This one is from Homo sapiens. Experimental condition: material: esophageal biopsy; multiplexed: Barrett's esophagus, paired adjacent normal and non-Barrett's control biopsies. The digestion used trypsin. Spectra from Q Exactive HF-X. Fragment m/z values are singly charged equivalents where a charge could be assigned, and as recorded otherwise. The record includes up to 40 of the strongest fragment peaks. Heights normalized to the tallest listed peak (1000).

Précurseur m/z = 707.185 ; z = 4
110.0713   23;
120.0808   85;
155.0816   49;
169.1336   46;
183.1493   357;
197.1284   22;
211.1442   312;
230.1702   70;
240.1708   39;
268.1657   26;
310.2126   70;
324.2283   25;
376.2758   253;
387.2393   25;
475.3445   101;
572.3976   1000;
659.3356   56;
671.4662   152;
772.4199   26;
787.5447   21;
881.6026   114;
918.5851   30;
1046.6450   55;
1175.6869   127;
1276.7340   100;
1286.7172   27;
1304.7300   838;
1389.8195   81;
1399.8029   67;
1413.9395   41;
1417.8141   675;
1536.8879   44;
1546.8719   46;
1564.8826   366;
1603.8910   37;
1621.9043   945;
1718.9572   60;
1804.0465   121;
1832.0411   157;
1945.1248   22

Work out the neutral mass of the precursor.
With 1.00728 as the proton mass, (m/z − 1.00728) × 4 = 2824.711 Da.

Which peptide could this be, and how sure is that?
[TMT6plex]-TK[TMT6plex]VMQEEIFGPILPIVPVK[TMT6plex]
Assignment confidence: 0.99

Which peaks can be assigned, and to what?
572.40: y3
1621.90: b10
1304.73: b7
1417.81: b8
1564.88: b9
183.15: int(PI-CO)
211.14: int(PI)
376.28: y1
1832.04: b12
671.47: y4
1175.69: b6
1804.05: a12
881.60: y6
475.34: y2
1276.73: a7
120.08: immonium F
1389.82: a8
310.21: int(PIV)
230.17: intact tag
1399.80: b8-H2O
1718.96: b11
1046.65: b5
155.08: int(GP)
169.13: int(VP-CO)
1546.87: b9-H2O
1536.89: a9
1603.89: b10-H2O
918.59: b4
1286.72: b7-H2O
268.17: int(GPI)
324.23: int(PIL)
1945.12: b13
197.13: int(VP)
787.54: b3

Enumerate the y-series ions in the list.
y1, y2, y3, y4 and y6.

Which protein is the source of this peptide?
Aldehyde dehydrogenase family 3 member A2 (ALDH3A2, P51648), residues 325 to 343.

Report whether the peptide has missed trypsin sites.
1 missed, following K2.